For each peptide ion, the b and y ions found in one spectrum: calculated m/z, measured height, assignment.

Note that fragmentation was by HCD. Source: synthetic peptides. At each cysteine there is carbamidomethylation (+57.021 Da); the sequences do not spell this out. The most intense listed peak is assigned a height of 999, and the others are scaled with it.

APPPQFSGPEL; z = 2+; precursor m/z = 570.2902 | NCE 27
132.10 [569] y1+
169.10 [110] b2+
266.15 [50] b3+
358.20 [220] y3+
415.22 [140] y4+
491.26 [230] b5+
502.25 [70] y5+
638.33 [220] b6+
649.32 [80] y6+
725.36 [200] b7+
777.38 [20] y7+
782.38 [999] b8+
874.43 [40] y8+
971.48 [60] y9+
1008.48 [789] b10+

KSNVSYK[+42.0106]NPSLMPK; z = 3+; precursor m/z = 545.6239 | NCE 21
147.11 [10] y1+
244.17 [220] y2+
336.69 [559] y6++
375.21 [60] y3+
393.71 [160] y7++
425.23 [420] b7++
429.25 [180] b4+
478.77 [100] y8++
482.25 [370] b8++
488.29 [80] y4+
516.28 [130] b5+
530.77 [10] b9++
560.30 [70] y9++
574.29 [50] b10++
575.32 [80] y5+
603.81 [70] y10++
630.83 [60] b11++
672.37 [999] y6+
679.34 [150] b6+
696.35 [659] b12++
744.88 [10] b13++
786.42 [490] y7+
849.45 [240] b7+
956.52 [40] y8+
963.49 [250] b8+

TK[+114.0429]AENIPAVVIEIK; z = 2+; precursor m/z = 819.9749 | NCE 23
147.11 [50] y1+
260.20 [90] y2+
344.19 [470] b2+
389.24 [110] y3+
415.23 [210] b3+
502.32 [120] y4+
519.78 [20] b9++
544.27 [140] b4+
569.32 [50] b10++
601.39 [130] y5+
625.86 [30] b11++
658.32 [90] b5+
690.38 [90] b12++
700.46 [30] y6+
746.92 [30] b13++
769.45 [80] y13++
771.40 [599] b6+
868.55 [999] y8+
939.49 [30] b8+
981.63 [150] y9+
1038.56 [90] b9+
1095.68 [200] y10+
1137.63 [80] b10+
1224.72 [240] y11+
1250.71 [50] b11+
1295.76 [689] y12+
1379.75 [70] b12+
1492.84 [20] b13+